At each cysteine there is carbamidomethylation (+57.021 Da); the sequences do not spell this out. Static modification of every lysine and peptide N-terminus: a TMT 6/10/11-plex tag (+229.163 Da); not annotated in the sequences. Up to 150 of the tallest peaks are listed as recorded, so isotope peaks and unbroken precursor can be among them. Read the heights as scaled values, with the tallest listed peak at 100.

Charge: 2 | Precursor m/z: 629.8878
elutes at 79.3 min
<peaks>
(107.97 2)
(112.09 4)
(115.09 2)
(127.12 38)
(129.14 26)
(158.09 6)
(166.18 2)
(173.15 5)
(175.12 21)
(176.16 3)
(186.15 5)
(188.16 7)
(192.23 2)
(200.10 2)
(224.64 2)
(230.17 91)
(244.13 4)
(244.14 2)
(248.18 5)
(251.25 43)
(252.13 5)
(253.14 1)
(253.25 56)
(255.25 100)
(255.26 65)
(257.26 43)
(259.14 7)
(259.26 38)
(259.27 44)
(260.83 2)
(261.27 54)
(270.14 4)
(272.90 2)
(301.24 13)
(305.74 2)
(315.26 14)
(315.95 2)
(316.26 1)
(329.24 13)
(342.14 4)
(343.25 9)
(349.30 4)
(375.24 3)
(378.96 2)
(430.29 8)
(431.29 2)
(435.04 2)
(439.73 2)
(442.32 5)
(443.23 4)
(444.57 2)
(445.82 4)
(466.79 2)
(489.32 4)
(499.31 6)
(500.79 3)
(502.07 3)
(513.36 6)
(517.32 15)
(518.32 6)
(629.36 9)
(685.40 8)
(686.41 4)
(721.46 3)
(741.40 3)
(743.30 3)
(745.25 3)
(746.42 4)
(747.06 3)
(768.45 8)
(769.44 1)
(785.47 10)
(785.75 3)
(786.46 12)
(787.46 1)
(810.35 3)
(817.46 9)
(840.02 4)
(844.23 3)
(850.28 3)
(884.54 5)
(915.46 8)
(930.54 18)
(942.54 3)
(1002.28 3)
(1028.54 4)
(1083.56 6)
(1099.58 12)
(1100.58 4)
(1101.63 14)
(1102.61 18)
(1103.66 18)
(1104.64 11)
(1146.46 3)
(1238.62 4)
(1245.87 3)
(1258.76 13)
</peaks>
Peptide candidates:
1. VIAQSGVVTR: 90%
Cleavages seen: 6 of 9
Protein's organism: Mytilus galloprovincialis
Precursor neutral mass: 1257.761 Da
Order not shown by the fragments: Q4-G6, V8-T9
Assigned peaks: 112.09 -> imm(R-NH3), 127.12 -> reporter, 129.14 -> reporter, 158.09 -> y1-NH3, 175.12 -> y1, 230.17 -> cleaved tag, 259.14 -> y2-NH3, 301.24 -> a1, 329.24 -> b1, 375.24 -> y3, 442.32 -> b2, 513.36 -> b3, 746.42 -> y7, 768.45 -> b6-NH3, 769.44 -> b6-NH3 isotope, 785.47 -> b6, 817.46 -> y8, 884.54 -> b7, 930.54 -> y9, 1258.76 -> precursor

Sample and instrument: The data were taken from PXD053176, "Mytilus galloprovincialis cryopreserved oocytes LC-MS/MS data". Sample from Mytilus galloprovincialis. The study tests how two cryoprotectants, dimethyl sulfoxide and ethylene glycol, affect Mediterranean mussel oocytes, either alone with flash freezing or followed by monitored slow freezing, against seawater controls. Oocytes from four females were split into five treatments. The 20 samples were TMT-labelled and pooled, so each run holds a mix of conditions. Sample conditions: material: oocytes; multiplexed conditions: seawater control, DMSO 1.5 M, ethylene glycol 1.5 M, each cryoprotectant with flash freezing or monitored slow freezing; fraction: 6. Protein cleavage by trypsin. Measured on LTQ Orbitrap Elite.